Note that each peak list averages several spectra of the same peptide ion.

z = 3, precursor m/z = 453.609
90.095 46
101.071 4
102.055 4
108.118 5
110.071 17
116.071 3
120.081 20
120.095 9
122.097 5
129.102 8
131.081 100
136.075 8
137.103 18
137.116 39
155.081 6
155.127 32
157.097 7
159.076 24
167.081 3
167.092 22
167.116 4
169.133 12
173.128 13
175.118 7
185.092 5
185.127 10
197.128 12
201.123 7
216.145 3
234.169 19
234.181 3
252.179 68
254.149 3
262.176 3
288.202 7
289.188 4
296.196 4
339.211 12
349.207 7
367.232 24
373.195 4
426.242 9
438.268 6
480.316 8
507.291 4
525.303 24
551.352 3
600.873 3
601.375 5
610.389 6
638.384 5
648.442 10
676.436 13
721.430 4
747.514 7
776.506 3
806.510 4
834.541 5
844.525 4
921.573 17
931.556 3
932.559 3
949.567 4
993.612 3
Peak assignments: 131.081 = a2; 137.116 = y1-H2O; 155.127 = y1; 159.076 = b2; 234.169 = y2-H2O; 252.179 = y2; 254.149 = b5-H2O^2+; 296.196 = internal-PVV; 339.211 = y3; 367.232 = internal-SIR[Label:13C(6)15N(4)]; 426.242 = y4; 438.268 = internal-ASIR[Label:13C(6)15N(4)]; 480.316 = internal-SIR[Label:13C(6)15N(4)]I; 507.291 = b5-H2O; 525.303 = b5; 600.873 = y11^2+; 601.375 = y11^2+ isotope; 610.389 = a6; 638.384 = b6; 721.430 = y7
Potential peptides:
1. SASIR[Label:13C(6)15N(4)]IPVVSSPK[Label:13C(6)15N(2)], probability 0.99
Modified residues: a heavy SILAC label on R5 and a heavy SILAC label on K13
Theoretical neutral mass: 1357.8048 Da
Bond coverage: 7 of 12
Species: Escherichia coli
Stretches of unproven order: S1-A2, S3-R5, P7-V9

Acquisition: Species sampled: Escherichia coli. Ions fragmented via HCD.